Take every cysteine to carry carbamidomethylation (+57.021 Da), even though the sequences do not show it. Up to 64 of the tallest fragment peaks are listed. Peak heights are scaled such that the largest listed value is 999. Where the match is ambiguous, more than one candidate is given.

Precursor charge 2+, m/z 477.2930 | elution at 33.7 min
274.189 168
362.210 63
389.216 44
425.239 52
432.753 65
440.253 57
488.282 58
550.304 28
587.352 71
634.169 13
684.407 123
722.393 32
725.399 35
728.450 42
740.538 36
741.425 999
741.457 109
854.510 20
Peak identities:
* 274.189 = y2
* 389.216 = y3
* 488.282 = y4
* 587.352 = y5
* 684.407 = y6
* 741.425 = y7
* 854.510 = y8
* 362.210 = y7-H2O++
Putative peptide: VIGPVVDVR - 99%
Formula: C43H76N12O12; Error: +0.9 ppm; Explained intensity: 77%; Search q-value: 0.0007; Protein match: ATP synthase subunit beta, mitochondrial (ATP2, P38482); Organism: Chlamydomonas reinhardtii; Peptide ends: one end was not made by the enzyme; Order not fixed by the main ion series: V8-R9

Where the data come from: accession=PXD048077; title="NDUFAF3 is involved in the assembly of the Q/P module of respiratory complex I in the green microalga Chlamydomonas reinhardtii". Species of origin: Chlamydomonas reinhardtii. The sample: material: purified mitochondria; extract: immunoprecipitation eluate. Protein cleavage by trypsin. Instrument | Q Exactive.